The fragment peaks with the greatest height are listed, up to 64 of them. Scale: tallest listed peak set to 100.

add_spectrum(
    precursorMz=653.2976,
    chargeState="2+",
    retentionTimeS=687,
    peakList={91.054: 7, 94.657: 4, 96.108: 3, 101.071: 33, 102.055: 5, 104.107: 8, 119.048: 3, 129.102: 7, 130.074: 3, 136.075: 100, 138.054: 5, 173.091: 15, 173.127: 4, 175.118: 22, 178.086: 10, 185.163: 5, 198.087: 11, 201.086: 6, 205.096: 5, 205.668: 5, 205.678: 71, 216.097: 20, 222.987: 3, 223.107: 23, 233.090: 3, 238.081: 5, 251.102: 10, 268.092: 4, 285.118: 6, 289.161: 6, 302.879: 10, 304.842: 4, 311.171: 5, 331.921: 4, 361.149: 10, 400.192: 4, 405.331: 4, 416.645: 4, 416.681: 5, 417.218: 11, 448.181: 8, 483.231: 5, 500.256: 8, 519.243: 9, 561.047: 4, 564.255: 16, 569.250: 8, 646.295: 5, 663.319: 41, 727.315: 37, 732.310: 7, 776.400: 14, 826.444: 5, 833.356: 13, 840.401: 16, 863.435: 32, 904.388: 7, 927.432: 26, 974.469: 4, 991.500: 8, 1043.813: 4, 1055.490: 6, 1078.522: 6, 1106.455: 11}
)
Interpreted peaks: immonium Q 101.071; immonium Y 136.075; y1+ 175.118; a2+ 223.107; b2-H2O+ 233.090; b2+ 251.102; y2+ 289.161; b3-H2O+ 361.149; y3-NH3+ 400.192; y3+ 417.218; b4-H2O+ 448.181; y4-CH4SO+ 500.256; y8-H2O++ 519.243; y4+ 564.255; y5-CH4SO+ 663.319; y5+ 727.315; y6-CH4SO+ 776.400; y6+ 840.401; y7-CH4SO+ 863.435; y7+ 927.432; y8+ 1055.490; y9-CH4SO+ 1078.522
Proposed peptides:
* YSQSIYM[Oxidation]QNR, probability 99%
Mods: oxidation on M7
Elemental formula: C55H84N16O19S
Theoretical neutral mass: 1304.5819 Da
Intensity explained: 57%
Bonds covered: 8 of 9
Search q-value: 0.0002
Observed mass: 1304.581 Da
Order not fixed by the main ion series: Y1-S2

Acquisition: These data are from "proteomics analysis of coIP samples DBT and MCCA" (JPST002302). Sampled organism(s): Mus musculus. Recorded for this sample: genotype: wild type; treatment: anti-DBT antibody pull-down. Protein cleavage by trypsin. Instrument: Q Exactive (fragmentation by HCD).